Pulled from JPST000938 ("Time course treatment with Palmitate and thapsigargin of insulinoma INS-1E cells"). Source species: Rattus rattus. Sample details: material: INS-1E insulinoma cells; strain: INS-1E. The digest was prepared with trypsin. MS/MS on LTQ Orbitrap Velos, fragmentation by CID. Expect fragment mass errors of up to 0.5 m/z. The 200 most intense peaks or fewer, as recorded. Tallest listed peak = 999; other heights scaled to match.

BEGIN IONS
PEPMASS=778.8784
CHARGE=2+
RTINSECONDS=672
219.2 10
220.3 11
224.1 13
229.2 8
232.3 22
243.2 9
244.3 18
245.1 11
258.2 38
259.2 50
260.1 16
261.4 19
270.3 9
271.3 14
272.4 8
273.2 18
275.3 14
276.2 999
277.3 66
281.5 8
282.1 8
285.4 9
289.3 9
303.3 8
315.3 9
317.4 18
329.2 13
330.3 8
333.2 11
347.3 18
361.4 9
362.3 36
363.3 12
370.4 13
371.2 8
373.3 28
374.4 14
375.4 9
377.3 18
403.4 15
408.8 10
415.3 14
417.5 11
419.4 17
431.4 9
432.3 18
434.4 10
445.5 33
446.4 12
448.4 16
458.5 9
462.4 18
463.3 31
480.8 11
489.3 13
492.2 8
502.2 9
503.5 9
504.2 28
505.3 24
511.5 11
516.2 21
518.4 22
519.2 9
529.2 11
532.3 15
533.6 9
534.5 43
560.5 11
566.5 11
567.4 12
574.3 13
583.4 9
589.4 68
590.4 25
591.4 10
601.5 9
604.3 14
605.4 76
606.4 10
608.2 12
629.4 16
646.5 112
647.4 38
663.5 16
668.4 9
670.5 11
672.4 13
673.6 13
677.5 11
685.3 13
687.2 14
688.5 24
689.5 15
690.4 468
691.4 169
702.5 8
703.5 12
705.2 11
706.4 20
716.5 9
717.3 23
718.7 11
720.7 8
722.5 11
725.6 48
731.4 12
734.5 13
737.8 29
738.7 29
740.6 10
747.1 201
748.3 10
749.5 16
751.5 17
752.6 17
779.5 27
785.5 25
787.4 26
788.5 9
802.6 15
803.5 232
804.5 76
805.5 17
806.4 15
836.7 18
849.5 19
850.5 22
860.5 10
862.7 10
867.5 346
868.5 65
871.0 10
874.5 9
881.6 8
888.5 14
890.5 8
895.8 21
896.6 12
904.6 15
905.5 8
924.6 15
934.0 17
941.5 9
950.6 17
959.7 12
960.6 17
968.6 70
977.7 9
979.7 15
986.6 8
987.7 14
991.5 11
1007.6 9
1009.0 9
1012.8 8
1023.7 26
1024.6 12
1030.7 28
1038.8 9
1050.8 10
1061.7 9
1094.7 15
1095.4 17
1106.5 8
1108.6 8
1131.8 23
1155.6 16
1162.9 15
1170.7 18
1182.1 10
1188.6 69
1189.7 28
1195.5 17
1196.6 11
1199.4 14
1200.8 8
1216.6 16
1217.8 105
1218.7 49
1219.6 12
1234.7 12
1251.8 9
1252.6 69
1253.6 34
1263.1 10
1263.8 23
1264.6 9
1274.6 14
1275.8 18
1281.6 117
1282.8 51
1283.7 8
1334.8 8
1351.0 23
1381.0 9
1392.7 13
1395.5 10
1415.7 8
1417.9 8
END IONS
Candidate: [iTRAQ8plex]-GTAAM[Oxidation]DTPTDTR
Assignment confidence: confident
Modifications: an iTRAQ 8-plex tag on the N-terminus and oxidation on M5; Molecular formula: C55[13C]7H105N18[15N]O25S; Monoisotopic mass: 1555.7455 Da; Mass error: -2.1 ppm; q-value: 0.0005; Residues whose order the peaks leave open: M5-D6, P8-D10, T11-R12
Fragment assignments: {"276.2": "y2", "690.4": "y6", "867.5": "b6", "691.4": "y6+i", "1281.6": "b10", "605.4": "b4", "968.6": "b7", "589.4": "y5", "868.5": "b6+i", "1282.8": "b10+i", "259.2": "y2-17", "534.5": "b3", "258.2": "y2-18", "362.3": "b1", "445.5": "b2-18", "463.3": "b2", "787.4": "y7-18", "590.4": "y5+i", "1263.8": "b10-18", "850.5": "b6-17", "363.3": "b1+i", "446.4": "b2-18+i", "606.4": "b4+i", "1264.6": "b10-18+i", "788.5": "y7-18+i"}